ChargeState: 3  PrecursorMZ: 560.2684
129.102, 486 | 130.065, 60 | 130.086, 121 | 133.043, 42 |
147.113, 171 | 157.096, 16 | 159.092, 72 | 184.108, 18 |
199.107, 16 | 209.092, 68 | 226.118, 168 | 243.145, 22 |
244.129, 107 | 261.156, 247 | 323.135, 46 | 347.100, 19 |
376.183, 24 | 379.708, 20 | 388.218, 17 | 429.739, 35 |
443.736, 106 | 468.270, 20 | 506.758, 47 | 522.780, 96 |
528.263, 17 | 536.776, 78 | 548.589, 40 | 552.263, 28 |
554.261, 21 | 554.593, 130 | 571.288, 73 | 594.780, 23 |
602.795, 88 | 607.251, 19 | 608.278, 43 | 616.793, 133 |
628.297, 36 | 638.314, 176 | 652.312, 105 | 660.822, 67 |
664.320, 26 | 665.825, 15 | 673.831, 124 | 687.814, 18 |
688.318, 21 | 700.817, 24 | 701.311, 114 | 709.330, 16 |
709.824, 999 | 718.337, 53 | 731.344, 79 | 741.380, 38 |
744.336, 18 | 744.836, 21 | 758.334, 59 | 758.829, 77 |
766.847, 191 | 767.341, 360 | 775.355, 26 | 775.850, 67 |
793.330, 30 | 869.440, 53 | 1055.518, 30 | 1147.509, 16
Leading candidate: RTARC[Carbamidomethyl]LQWC[Carbamidomethyl]ADNK
Probability correct: 99%
Elemental formula: C68H111N25O21S2 | Theoretical neutral mass: 1677.7828 Da | Bonds covered: 7 of 12 | Species: Trichoplusia ni | Observed mass: 1677.783 Da | Residues the ladder does not order: R1-L6
Fragment ions: 147.113 y1; 261.156 y2; 376.183 y3; 607.251 y5; 793.330 y6; 379.708 b6 2+; 443.736 b7 2+; 536.776 b8 2+; 616.793 b9 2+; 652.312 b10 2+; 709.824 b11 2+; 766.847 b12 2+; 129.102 y1-H2O; 130.086 y1-NH3; 243.145 y2-H2O; 244.129 y2-NH3; 468.270 b4-NH3; 628.297 b5-NH3; 741.380 b6-NH3; 869.440 b7-NH3; 1055.518 b8-NH3; 528.263 b8-NH3 2+; 608.278 b9-NH3 2+; 700.817 b11-H2O 2+; 701.311 b11-NH3 2+; 758.334 b12-NH3 2+; 554.261 precursor-H2O 3+; 554.593 precursor-NH3 3+; 347.100 int C[Carbamidomethyl]AD; 133.043 C(cam) immonium; 159.092 W immonium; 758.829 b12-NH3 2+ M+1

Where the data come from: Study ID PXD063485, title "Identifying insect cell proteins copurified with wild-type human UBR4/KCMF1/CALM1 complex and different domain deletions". The sample analysed here came from Trichoplusia ni. Recorded for this sample: strain: High Five cells; material: purified recombinant human UBR4/KCMF1/CALM1 complex with copurified insect proteins; extract: HisTrap affinity and size-exclusion purification. The protease used was trypsin. Acquisition details: instrument Orbitrap Exploris 480, fragmentation HCD.